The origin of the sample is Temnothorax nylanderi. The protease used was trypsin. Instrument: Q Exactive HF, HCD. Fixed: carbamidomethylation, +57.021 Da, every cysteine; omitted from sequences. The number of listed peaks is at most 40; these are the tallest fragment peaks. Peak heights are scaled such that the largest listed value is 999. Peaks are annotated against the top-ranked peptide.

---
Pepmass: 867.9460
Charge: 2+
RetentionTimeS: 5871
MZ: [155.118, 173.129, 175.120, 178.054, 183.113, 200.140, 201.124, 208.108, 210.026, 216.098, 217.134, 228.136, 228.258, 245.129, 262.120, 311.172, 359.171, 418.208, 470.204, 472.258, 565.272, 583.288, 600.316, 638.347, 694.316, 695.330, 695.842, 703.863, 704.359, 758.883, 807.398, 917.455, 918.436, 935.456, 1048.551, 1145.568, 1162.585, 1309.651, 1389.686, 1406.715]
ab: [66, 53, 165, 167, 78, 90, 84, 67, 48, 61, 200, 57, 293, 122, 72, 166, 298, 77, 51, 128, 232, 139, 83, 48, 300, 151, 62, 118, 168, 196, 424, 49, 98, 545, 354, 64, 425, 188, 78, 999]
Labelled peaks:
175.120,y1 +R
418.208,y3 +NE
565.272,y4 +F
694.316,y5 +E
807.398,y6 +L
935.456,y7 +Q
1048.551,y8 +L
1162.585,y9 +N
1309.651,y10 +F
1406.715,y11 +P
703.863,y11^2+
201.124,b2 +LS
917.455,y7-18
918.436,y7-17
1145.568,y9-17
1389.686,y11-17
758.883,y12-18^2+
183.113,b2-18
311.172,b3-18
173.129,a2
200.140,internal-NL-28
216.098,internal-SQ
217.134,internal-PF-28
228.136,internal-NL
245.129,internal-PF
262.120,internal-FN
359.171,internal-PFN
472.258,internal-PFNL
600.316,internal-PFNLQ
704.359,y11^2+ M+1
Potential peptides:
- LSQPFNLQLEFNER | 0.99
Theoretical neutral mass: 1733.8737 Da; Matched intensity: 85%; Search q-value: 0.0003; Measured neutral mass: 1733.877 Da